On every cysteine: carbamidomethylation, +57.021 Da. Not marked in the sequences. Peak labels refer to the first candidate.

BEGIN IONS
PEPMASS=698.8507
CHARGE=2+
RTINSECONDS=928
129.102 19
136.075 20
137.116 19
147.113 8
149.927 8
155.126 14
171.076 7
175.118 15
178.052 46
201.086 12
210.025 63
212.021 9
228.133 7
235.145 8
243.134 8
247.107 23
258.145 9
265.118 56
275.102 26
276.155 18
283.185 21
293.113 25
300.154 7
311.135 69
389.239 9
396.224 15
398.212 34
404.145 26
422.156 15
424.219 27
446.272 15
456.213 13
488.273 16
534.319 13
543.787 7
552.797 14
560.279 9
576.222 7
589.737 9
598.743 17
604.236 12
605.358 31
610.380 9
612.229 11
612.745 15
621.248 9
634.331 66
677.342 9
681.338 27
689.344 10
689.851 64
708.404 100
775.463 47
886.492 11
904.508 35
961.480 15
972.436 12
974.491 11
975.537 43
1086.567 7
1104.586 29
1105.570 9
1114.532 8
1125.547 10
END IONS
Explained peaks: 634.331 [y(12)(2+)], 689.851 [precursor-18(2+)], 265.118 [a(2)], 775.463 [y(8)], 975.537 [y(10)], 904.508 [y(9)], 398.212 [y(4)], 605.358 [y(6)], 1104.586 [y(11)], 275.102 [b(2)-18], 404.145 [b(3)-18], 293.113 [b(2)], 283.185 [y(3)], 136.075 [Y immonium], 137.116 [y(1)-18], 488.273 [y(10)(2+)], 422.156 [b(3)], 552.797 [y(11)(2+)], 155.126 [y(1)], 534.319 [y(5)], 201.086 [internal EA], 886.492 [y(9)-18], 300.154 [internal EGI], 1086.567 [y(11)-18], 543.787 [y(11)-18(2+)]
Peptide call: EYEAEGIAK(+8)DGAK(+8)
Reliability: 99%
Calculated mass: 1395.6853 Da | Matched intensity: 48% | Organism: Homo sapiens

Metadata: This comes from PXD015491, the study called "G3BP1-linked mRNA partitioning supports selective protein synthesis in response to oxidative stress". Source species: Homo sapiens. Experimental condition: strain: PC-3; material: cells; extract: streptavidin pull-down of APEX-biotinylated proteins; silac mix: light empty-vector APEX control and heavy APEX-G3BP1. Enzymatic digestion was performed using trypsin. The instrument in this experiment was Orbitrap Fusion Lumos; ions were fragmented by HCD.